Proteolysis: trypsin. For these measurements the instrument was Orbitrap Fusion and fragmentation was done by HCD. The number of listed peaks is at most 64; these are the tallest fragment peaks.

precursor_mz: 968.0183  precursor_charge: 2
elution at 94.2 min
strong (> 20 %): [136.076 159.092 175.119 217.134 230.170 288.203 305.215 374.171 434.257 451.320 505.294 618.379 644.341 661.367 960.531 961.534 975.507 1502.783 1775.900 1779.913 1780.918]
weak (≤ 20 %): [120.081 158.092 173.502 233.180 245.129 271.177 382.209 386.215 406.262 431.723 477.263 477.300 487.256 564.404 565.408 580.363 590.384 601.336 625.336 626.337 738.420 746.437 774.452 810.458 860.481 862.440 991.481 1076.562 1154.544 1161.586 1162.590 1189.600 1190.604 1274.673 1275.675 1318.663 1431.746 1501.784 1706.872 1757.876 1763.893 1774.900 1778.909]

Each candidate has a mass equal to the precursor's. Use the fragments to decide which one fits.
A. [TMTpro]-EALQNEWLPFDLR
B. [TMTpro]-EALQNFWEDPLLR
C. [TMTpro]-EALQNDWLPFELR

Answer: C ([TMTpro]-EALQNDWLPFELR).

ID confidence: 99%
Explained peaks:
  288.20 y2
  434.26 b1
  960.53 y7
  175.12 y1
  505.29 b2
  661.37 y5
  975.51 b6
  374.17 int. PFE
  618.38 b3
  305.22 tag ion
  644.34 y5-NH3
  217.13 int. PF-CO
  159.09 immonium W
  245.13 int. PF
  406.26 a1
  746.44 b4
  487.26 int. LPFE
  1162.59 b7 M+1
  774.45 y6
  271.18 y2-NH3
  477.30 a2
  120.08 immonium F
  1161.59 b7
  1275.68 b8 M+1
  158.09 y1-NH3
  590.38 a3
  1274.67 b8
  1189.60 y9
  860.48 b5
  1501.78 y12